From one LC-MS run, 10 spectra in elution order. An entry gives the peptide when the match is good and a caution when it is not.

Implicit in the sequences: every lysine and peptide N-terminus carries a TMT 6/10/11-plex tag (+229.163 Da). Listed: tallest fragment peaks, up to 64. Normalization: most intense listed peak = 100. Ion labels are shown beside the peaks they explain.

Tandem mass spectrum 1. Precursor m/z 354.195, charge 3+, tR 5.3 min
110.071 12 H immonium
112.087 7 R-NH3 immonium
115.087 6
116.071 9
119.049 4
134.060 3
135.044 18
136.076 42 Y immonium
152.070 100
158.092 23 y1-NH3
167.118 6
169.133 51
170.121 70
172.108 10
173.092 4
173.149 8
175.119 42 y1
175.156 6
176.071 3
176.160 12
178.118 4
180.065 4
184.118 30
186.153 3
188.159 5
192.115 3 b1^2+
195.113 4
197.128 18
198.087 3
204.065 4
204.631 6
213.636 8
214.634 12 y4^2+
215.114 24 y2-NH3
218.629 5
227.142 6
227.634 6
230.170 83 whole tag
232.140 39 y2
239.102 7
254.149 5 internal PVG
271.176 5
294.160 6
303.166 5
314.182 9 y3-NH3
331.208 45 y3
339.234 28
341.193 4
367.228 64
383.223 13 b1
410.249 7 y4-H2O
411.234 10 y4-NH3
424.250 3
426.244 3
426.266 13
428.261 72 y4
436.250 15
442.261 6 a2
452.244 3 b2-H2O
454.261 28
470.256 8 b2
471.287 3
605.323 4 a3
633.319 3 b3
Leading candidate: H[+15.9949]SYPVGR (0.45)

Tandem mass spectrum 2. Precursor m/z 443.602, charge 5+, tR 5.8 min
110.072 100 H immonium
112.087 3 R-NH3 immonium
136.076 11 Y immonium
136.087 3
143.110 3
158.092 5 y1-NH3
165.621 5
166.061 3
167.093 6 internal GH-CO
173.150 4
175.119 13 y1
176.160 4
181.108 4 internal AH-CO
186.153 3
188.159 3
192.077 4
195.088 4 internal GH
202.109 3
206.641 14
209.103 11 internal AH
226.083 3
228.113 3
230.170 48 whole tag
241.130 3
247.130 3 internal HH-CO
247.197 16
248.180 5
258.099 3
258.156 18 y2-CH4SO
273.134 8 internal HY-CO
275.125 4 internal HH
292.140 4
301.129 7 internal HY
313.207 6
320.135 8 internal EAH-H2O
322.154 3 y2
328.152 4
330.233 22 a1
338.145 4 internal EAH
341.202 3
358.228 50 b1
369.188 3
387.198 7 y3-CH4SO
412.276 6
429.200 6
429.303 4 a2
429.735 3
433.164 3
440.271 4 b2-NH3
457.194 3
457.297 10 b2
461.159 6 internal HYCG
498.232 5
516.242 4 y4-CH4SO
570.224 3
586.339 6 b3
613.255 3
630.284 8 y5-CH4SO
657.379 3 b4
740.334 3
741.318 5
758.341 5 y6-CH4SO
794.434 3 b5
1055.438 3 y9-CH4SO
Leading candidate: QVEAHHYCGHQNEEM[+15.9949]R as its M+1 isotope (0.60)

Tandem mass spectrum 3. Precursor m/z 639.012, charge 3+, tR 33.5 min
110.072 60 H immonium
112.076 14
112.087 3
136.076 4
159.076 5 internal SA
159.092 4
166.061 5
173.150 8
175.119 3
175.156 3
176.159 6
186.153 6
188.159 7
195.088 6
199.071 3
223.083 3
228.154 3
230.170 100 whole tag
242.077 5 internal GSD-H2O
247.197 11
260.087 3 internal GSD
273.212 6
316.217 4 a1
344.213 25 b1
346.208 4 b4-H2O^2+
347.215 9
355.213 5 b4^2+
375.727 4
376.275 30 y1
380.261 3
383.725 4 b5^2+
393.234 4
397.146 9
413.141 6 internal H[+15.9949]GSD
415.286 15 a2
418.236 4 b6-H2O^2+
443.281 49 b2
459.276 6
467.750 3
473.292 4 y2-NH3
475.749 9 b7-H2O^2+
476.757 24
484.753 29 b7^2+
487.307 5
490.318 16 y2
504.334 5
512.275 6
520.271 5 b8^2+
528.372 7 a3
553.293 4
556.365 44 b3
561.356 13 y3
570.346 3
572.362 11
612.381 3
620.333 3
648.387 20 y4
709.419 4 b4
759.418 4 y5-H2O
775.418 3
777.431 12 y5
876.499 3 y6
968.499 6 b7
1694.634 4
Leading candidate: NVIH[+15.9949]GSDAVESANK (0.75)

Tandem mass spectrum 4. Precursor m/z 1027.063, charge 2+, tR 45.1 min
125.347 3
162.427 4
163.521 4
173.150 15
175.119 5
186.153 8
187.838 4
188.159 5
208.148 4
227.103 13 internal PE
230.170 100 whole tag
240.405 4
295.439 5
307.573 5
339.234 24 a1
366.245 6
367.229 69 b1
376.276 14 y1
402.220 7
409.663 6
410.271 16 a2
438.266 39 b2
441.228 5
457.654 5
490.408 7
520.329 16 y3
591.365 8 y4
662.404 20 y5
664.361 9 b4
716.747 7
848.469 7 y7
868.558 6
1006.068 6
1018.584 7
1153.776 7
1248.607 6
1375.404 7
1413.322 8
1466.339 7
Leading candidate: HAPEIEQGLADAAGSK as its M+1 isotope (0.99)
Protein match: Probable N-acetyl-gamma-glutamyl-phosphate reductase, chloroplastic (KIW84_063014, A0A9D5A921) | Location: 278-293

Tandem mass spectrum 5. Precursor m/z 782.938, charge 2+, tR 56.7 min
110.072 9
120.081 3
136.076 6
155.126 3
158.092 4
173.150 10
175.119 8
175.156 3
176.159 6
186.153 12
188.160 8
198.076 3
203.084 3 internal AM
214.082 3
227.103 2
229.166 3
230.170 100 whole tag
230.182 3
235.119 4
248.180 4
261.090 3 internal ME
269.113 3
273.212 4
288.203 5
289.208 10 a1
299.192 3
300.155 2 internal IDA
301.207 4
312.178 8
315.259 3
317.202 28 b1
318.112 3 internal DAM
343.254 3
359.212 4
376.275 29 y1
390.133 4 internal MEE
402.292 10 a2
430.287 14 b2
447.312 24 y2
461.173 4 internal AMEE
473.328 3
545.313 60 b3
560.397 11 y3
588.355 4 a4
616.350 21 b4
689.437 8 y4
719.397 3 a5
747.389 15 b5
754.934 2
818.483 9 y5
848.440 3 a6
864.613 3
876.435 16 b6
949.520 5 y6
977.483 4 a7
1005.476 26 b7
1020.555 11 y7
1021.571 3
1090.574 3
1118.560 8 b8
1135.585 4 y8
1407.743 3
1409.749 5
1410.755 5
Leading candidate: SIDAMEEIAK (0.99)

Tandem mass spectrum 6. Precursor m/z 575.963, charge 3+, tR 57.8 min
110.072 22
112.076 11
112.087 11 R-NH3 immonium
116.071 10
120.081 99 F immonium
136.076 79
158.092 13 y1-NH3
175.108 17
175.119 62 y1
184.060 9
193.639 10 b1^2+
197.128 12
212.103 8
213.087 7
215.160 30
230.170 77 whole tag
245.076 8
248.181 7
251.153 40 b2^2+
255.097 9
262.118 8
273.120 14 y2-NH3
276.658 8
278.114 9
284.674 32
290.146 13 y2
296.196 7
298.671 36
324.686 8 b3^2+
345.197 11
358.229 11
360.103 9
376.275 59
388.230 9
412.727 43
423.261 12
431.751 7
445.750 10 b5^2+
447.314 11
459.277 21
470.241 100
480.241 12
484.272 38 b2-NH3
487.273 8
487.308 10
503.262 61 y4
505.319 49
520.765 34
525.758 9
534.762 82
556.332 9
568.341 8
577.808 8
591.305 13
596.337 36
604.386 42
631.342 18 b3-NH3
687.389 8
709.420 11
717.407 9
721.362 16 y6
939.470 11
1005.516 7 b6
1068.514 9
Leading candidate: RDFLEDAFNVN[+0.9840]R (0.98)

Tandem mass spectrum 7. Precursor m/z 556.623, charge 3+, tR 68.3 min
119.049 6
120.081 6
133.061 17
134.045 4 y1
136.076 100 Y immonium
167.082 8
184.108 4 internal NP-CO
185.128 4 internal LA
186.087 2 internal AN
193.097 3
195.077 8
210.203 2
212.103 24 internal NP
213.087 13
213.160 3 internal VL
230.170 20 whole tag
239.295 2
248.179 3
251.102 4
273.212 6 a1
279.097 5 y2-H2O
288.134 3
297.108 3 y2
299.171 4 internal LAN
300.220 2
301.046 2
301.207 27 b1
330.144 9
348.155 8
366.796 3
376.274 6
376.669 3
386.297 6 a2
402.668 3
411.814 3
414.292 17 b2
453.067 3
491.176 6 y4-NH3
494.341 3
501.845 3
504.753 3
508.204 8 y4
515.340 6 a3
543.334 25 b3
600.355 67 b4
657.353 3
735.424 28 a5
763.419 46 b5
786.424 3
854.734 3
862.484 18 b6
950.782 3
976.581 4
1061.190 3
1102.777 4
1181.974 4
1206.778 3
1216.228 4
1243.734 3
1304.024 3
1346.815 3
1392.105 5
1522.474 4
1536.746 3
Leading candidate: AIEGYVLANPNYN[+0.9840] (0.90); AIEGYVLANPN[+0.9840]YN (0.05)
The fragments leave the site open.

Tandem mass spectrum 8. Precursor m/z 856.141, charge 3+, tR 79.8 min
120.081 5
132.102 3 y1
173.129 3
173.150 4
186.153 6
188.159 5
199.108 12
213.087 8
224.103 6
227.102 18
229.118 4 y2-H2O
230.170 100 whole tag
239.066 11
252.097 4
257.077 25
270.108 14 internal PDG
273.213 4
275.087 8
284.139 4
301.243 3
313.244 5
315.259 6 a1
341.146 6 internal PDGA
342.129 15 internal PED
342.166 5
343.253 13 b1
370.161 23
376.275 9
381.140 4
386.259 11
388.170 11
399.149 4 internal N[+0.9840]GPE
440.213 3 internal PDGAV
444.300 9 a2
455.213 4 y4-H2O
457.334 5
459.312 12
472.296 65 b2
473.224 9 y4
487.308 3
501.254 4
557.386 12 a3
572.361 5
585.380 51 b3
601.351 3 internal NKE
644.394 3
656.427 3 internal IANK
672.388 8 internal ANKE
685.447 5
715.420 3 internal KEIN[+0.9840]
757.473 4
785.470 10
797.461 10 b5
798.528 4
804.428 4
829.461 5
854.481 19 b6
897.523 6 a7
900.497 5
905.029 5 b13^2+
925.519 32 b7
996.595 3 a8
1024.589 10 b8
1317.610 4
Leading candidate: LEIPDGAVIANKEIN[+0.9840]GPEDL (0.85)
Protein match: UTP--glucose-1-phosphate uridylyltransferase (KIW84_021447, A0A9D4Y9Y0) | Location: 452-471

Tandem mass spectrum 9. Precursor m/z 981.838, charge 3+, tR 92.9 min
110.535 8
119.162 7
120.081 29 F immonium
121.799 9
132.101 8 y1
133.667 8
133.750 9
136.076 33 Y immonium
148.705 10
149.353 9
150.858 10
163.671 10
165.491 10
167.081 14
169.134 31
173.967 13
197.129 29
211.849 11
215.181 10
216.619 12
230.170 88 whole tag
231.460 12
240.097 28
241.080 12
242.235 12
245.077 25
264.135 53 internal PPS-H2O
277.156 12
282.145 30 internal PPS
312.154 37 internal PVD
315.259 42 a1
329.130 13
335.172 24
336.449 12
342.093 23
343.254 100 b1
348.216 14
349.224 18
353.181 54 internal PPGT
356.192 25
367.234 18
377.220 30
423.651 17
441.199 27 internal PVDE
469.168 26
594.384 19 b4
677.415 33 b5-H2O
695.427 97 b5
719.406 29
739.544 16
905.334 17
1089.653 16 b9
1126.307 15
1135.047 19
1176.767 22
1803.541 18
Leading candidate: IPPGTPPSLPVDEGSFYIQQDDEVL as its M+1 isotope (0.60)

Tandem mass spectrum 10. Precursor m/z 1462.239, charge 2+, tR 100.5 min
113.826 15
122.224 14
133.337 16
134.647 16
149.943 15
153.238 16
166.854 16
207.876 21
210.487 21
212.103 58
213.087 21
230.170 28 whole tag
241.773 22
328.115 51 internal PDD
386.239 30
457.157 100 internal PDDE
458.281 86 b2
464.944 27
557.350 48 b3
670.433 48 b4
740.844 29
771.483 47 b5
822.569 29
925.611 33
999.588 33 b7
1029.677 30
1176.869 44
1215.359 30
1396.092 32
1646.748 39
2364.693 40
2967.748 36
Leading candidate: VEVITLDTTDPSFLTPNVPDDEIY as its M+1 isotope (0.50); VEVITLDTTDPSFLTPN[+0.9840]VPDDEIY (0.10)
The 1 Da shift has two readings: isotope or deamidation.

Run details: Taxon: Lathyrus oleraceus subsp. oleraceus. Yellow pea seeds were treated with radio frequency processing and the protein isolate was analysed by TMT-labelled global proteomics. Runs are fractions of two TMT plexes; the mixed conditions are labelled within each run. Conditions of this sample: material: seed protein isolate. The digest was prepared with trypsin. Fragmentation by HCD; spectra measured on Q Exactive.